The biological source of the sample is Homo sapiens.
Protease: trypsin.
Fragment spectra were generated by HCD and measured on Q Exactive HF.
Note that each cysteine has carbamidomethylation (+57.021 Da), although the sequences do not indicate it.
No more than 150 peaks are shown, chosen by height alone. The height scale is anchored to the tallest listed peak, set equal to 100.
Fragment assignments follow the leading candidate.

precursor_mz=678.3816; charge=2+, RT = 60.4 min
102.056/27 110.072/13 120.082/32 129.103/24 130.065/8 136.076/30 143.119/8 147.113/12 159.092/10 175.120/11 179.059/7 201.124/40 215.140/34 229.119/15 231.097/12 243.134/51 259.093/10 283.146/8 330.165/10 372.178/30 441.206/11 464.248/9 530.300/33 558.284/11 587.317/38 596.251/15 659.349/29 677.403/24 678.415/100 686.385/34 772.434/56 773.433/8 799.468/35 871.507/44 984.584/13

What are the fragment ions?
102.056: immonium E; 175.120: y1; 215.140: a2; 231.097: int(EE-CO); 243.134: b2; 259.093: int(EE); 372.178: b3; 659.349: y6; 772.434: y7; 773.433: y7 M+1; 871.507: y8; 984.584: y9

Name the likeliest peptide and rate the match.
LEELVLENAGLR
Certainty: high